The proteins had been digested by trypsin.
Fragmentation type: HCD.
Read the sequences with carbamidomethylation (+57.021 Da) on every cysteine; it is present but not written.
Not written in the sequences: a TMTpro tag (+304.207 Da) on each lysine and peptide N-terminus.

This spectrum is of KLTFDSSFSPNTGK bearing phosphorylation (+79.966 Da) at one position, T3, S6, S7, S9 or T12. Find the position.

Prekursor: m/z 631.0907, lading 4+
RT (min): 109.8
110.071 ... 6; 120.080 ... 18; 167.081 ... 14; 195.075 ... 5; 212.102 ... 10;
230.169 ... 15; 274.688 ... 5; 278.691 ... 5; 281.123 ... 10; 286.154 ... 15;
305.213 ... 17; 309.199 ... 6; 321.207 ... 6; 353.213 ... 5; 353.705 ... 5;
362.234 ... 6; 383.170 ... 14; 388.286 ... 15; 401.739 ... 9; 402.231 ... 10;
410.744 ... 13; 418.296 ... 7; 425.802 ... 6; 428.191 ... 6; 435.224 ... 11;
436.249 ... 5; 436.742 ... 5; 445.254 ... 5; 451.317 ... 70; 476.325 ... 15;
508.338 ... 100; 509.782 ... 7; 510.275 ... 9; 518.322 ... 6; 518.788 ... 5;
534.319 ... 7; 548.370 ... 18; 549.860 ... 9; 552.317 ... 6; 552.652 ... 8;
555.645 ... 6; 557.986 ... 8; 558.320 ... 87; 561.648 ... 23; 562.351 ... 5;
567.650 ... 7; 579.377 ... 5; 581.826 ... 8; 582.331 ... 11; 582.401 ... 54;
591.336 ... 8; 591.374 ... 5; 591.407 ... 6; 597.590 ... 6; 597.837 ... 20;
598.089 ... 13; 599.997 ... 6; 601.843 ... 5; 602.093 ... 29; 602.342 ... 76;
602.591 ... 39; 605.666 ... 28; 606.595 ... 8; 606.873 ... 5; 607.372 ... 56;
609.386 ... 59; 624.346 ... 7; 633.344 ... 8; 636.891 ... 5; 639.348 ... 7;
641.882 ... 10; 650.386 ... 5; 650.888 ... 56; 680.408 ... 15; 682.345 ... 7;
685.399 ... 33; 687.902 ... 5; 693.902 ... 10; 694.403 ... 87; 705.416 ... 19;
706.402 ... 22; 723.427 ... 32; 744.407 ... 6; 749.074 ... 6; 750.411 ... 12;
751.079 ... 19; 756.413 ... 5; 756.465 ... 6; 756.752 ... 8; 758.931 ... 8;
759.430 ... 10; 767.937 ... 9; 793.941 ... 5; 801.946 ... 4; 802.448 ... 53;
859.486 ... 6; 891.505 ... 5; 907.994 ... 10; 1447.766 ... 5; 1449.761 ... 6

It is S9, and not S7, that fits b7 2+ at 694.403 and b8 2+ at 767.937. The modification must be on S9, not on S6, to fit b6 2+ at 650.888, b7 2+ at 694.403 and b8 2+ at 767.937. The ions y5 2+ at 410.744, y3 at 609.386 and y4 at 723.427 fit S9 and not T12. So it is S9: KLTFDSSFS(ph)PNTGK.

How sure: 95%
Annotated peaks:
120.080 → imm(F)
212.102 → int PN
305.213 → tag ion
353.213 → y4-H2O 2+
353.705 → y4-NH3 2+
401.739 → y5-H2O 2+
402.231 → y5-NH3 2+
410.744 → y5 2+
425.802 → b2 2+
445.254 → y6-H3PO4 2+
451.317 → y1
476.325 → b3 2+
508.338 → y2
518.788 → y7-H3PO4 2+
549.860 → b4 2+
591.374 → y3-H2O
606.595 → parent-H3PO4 4+
607.372 → b5 2+
609.386 → y3
641.882 → b6-H2O 2+
650.888 → b6 2+
685.399 → b7-H2O 2+
694.403 → b7 2+
705.416 → y4-H2O
706.402 → y4-NH3
723.427 → y4
758.931 → b8-H2O 2+
759.430 → b8-NH3 2+
767.937 → b8 2+
802.448 → b9-H3PO4 2+
907.994 → b11-H3PO4 2+